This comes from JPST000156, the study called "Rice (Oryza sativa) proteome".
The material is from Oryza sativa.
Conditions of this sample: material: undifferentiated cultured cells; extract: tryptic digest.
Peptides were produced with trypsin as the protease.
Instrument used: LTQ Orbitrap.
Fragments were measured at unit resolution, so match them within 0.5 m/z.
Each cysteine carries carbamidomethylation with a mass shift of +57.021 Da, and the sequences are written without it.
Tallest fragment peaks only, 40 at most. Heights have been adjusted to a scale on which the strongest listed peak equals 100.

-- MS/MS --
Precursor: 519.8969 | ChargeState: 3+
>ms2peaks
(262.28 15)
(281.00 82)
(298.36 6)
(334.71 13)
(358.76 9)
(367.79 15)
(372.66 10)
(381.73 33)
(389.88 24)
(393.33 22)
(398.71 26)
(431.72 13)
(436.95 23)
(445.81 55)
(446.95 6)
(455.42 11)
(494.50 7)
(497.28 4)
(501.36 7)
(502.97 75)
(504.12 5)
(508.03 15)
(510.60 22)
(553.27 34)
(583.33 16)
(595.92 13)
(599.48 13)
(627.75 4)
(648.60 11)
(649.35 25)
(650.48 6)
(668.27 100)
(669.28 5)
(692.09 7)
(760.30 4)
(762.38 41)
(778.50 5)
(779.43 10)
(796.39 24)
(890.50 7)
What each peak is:
m/z 262.28: y2 +SR
m/z 393.33: y3 +M
m/z 553.27: y4 +C
m/z 668.27: y5 +D
m/z 334.71: y5^2
m/z 796.39: y6 +Q
m/z 398.71: y6^2
m/z 455.42: y7^2 +L
m/z 627.75: y10^2 +SEE
m/z 649.35: b5
m/z 762.38: b6 +L
m/z 381.73: b6^2
m/z 890.50: b7 +Q
m/z 445.81: b7^2
m/z 583.33: b9^2 +DC
m/z 389.88: y6-H2O^2
m/z 436.95: b7-H2O^2
m/z 494.50: b8-H2O^2
m/z 650.48: b5 13C
m/z 669.28: y5 13C
Hits:
1. FRSEELQDCMSR: 0.99
Modifications: only the fixed ones
Monoisotopic mass: 1556.6712 Da
Mass error: -1.5 ppm
Explained intensity: 60%
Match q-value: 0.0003
Protein: Acetyl-CoA carboxylase 2 (ACC2, B9FK36)
Position in protein: 2120-2131
Measured neutral mass: 1556.669 Da
Stretches of unproven order: F1-R2, S3-E5, S11-R12